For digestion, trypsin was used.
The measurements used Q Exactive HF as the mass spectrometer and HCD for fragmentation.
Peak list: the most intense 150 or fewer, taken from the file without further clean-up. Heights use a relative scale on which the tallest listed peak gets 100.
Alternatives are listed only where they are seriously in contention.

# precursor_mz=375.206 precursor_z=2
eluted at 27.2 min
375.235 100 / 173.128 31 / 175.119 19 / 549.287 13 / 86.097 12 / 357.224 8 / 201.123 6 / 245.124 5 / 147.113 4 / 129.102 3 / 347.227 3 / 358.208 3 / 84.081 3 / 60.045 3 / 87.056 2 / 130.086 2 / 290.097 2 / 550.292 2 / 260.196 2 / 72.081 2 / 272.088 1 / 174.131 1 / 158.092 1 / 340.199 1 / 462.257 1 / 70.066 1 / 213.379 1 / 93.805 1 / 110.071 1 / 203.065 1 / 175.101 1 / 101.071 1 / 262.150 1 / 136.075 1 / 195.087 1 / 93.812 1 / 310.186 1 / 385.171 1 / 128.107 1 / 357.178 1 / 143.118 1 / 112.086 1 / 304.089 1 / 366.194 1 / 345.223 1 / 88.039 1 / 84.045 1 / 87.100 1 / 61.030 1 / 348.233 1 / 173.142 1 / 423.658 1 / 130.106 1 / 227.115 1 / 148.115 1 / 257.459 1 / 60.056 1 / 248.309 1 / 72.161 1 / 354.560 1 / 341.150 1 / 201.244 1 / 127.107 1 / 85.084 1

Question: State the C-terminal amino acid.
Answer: Lysine, K.

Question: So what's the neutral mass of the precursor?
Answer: It is 748.397 Da, since (m/z − 1.00728) × 2 gives that value.

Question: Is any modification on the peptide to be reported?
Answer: No, nothing to report.

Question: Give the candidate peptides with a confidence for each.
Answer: {"SLSDSLK": "98%"}

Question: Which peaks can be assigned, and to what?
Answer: 173.128 is a2+, 549.287 is y5+, 86.097 is immonium L/I, 201.123 is b2+, 147.113 is y1+, 129.102 is y1-H2O+, 347.227 is y3+, 84.081 is immonium K-NH3, 60.045 is a1+, 130.086 is y1-NH3+, 290.097 is int SDS, 550.292 is y5+ iso1, 260.196 is y2+, 272.088 is int SDS-H2O, 174.131 is a2+ iso1, 462.257 is y4+, 203.065 is int SD, 385.171 is b4-H2O+, 88.039 is immonium D, 87.100 is immonium L/I iso1, 348.233 is y3+ iso1, 130.106 is y1-H2O+ iso1, 148.115 is y1+ iso1, 85.084 is immonium K-NH3 iso1

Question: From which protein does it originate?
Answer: DNA-directed RNA polymerase subunit beta' (rpoC, A0ABY0U333, Maribacter dokdonensis), residues 343 to 349; it is shared, with other genes numbering 1.

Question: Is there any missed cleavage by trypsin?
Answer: It has none.